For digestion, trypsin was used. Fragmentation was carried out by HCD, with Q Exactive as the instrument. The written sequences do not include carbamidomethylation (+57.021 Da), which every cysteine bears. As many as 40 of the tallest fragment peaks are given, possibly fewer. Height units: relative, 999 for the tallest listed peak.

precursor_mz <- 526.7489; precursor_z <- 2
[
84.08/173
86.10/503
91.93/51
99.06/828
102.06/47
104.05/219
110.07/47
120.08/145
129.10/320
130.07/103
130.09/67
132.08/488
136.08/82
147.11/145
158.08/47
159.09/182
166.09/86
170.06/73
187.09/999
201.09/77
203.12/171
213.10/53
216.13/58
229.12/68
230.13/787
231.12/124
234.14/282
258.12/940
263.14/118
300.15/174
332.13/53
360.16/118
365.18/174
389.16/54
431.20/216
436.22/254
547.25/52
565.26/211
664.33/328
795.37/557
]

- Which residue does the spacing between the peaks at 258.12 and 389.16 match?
  A difference of 131.04 is observed; it matches methionine (M), residue mass 131.04.

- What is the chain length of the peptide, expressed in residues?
  Residues: 9.

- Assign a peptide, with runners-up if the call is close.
  - AWMVEAMSK [firm, 99%]

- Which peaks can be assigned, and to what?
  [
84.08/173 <K-NH3 immonium>
86.10/503 <unknown>
91.93/51 <unknown>
99.06/828 <unknown>
102.06/47 <E immonium>
104.05/219 <M immonium>
110.07/47 <unknown>
120.08/145 <unknown>
129.10/320 <y1-H2O>
130.07/103 <unknown>
130.09/67 <y1-NH3>
132.08/488 <unknown>
136.08/82 <unknown>
147.11/145 <y1>
158.08/47 <unknown>
159.09/182 <W immonium>
166.09/86 <unknown>
170.06/73 <unknown>
187.09/999 <unknown>
201.09/77 <internal EA>
203.12/171 <internal MV-CO>
213.10/53 <unknown>
216.13/58 <y2-H2O>
229.12/68 <internal VE>
230.13/787 <a2>
231.12/124 <internal MV>
234.14/282 <y2>
258.12/940 <b2>
263.14/118 <unknown>
300.15/174 <internal VEA>
332.13/53 <internal EAM>
360.16/118 <internal MVE>
365.18/174 <y3>
389.16/54 <b3>
431.20/216 <internal MVEA>
436.22/254 <y4>
547.25/52 <y5-H2O>
565.26/211 <y5>
664.33/328 <y6>
795.37/557 <y7>
]

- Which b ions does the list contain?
  b2 and b3.

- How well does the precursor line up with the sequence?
  The error is +0.2 ppm relative to the theoretical m/z of 526.7488.

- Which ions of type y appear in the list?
  y1, y2, y3, y4, y5, y6 and y7.

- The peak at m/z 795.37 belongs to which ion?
  The signal at m/z 795.37 is annotated y7: the last 7 residues (MVEAMSK), charge 1+.